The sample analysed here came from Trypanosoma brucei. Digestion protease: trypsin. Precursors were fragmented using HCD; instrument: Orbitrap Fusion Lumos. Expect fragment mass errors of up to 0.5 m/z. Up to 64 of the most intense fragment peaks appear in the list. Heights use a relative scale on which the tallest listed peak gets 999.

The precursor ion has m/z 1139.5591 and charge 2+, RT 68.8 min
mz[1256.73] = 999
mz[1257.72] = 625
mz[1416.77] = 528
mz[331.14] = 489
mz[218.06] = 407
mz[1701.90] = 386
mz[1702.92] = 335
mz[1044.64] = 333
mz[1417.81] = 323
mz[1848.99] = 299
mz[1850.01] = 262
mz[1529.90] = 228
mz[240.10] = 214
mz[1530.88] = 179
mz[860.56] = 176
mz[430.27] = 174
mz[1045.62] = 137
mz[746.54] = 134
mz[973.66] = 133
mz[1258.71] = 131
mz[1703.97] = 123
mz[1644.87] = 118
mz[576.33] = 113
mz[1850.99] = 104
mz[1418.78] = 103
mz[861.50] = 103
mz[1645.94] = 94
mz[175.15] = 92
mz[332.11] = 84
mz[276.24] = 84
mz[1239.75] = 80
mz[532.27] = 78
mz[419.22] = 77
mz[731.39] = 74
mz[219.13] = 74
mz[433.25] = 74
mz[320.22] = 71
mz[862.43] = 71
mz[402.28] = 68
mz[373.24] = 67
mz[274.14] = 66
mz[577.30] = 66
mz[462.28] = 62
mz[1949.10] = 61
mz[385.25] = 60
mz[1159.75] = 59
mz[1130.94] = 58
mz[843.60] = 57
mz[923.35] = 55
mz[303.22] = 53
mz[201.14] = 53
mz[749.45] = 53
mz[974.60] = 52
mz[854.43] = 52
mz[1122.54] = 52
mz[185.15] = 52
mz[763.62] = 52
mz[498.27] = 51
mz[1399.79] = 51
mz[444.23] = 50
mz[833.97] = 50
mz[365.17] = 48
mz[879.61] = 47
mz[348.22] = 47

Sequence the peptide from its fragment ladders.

Precursor m/z 1139.5591, charge 2+, neutral mass 2277.104 Da.

y series, reading in from the C-terminus, initial value water plus a proton (19.018):
y1 175.15: +156.13 = R
y2 276.24: +101.09 = T
y(n) 462.28: +186.04 = a gap that could be W, or A + D, or E + G, or S + V
y(n) 576.33: +114.05 = N
y(n) 746.54: +170.21 = a gap that could be A + V, or G + L/I
y(n) 860.56: +114.02 = N
y(n) 973.66: +113.10 = L/I
y(n) 1044.64: +70.98 = A
y(n) 1159.75: +115.11 = D
y(n) 1256.73: +96.98 = P
y(n) 1416.77: +160.04 = C(+57.02)
y(n) 1529.90: +113.13 = L/I
y(n) 1644.87: +114.97 = D
y(n) 1701.90: +57.03 = G
y(n) 1848.99: +147.09 = F
Gap from the last y ion to MH+: 429.12 = an unread stretch

b ions, from the N-terminus, starting at a proton (1.007):
b2 218.06: +217.05 = a gap that could be C(+57.02) + G
b3 331.14: +113.08 = L/I
b4 430.27: +99.13 = V
b(n) 749.45: +319.18 = a gap that could be R + Y

Together the steps give [217.05 Da]LVFGDLC[Carbamidomethyl]PDALN[170.21 Da]N[186.04 Da]TR, with each open stretch written as its mass. L is written for L/I.

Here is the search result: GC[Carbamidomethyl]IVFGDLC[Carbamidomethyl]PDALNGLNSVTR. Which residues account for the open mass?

217.05 = GC[Carbamidomethyl] (calculated 217.052)
170.21 = GL (calculated 170.106)
186.04 = SV (calculated 186.100)
Its calculated mass is 2277.088 Da, and the precursor gives 2277.104.

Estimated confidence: 99%
Interpreted peaks: 175.15 -> y1 | 201.14 -> b2-NH3 | 218.06 -> b2 | 276.24 -> y2 | 303.22 -> a3 | 331.14 -> b3 | 402.28 -> a4 | 430.27 -> b4 | 462.28 -> y4 | 576.33 -> y5 | 731.39 -> b7-H2O | 746.54 -> y7 | 749.45 -> b7 | 843.60 -> y8-NH3 | 860.56 -> y8 | 861.50 -> y8 M+1 | 973.66 -> y9 | 1044.64 -> y10 | 1045.62 -> y10 M+1 | 1159.75 -> y11 | 1239.75 -> y12-NH3 | 1256.73 -> y12 | 1257.72 -> y12 M+1 | 1399.79 -> y13-NH3 | 1416.77 -> y13 | 1417.81 -> y13 M+1 | 1529.90 -> y14 | 1530.88 -> y14 M+1 | 1644.87 -> y15 | 1645.94 -> y15 M+1 | 1701.90 -> y16 | 1848.99 -> y17 | 1850.01 -> y17 M+1